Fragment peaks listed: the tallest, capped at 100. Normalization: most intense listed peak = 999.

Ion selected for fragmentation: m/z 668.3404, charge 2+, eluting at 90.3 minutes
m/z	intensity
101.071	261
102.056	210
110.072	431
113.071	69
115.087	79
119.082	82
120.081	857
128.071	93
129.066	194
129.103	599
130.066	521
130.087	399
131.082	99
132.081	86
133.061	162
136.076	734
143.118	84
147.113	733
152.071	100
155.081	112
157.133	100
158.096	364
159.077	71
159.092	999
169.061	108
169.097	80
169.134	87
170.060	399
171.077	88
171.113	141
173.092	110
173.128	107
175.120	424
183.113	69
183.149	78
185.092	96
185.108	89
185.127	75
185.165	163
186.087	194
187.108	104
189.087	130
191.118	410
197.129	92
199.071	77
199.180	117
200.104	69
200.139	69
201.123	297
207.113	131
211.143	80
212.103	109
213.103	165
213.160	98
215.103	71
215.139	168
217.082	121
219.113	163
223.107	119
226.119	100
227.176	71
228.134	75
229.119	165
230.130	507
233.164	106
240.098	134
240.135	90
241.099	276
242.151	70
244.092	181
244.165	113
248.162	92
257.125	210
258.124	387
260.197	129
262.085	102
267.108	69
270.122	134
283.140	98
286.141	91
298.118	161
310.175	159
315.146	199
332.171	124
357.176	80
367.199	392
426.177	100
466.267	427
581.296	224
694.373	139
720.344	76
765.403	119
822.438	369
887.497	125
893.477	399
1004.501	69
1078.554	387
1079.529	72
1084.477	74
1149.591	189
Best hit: WAGQAGALDVGYK (confidence 99%)
Calculated monoisotopic mass: 1334.6619 Da | Explained intensity: 42% | Bond coverage: 11 of 12 | Precursor neutral mass: 1334.666 Da
Annotation:
Q immonium	101.071
y1-H2O	129.103
y1-NH3	130.087
Y immonium	136.076
y1	147.113
W immonium	159.092
internal AGA	200.104
a2	230.130
internal GAL	242.151
internal AGQ	257.125
b2	258.124
y2	310.175
b3	315.146
internal GALD	357.176
y3	367.199
b4-NH3	426.177
y4	466.267
y5	581.296
y6	694.373
y8	822.438
y9	893.477
y10-NH3	1004.501
y11	1078.554
y12	1149.591

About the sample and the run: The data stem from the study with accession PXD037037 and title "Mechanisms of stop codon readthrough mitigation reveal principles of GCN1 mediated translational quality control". The study's record names Caenorhabditis elegans and Homo sapiens. The digestion used trypsin. Instrument: Q Exactive HF (fragmentation by HCD).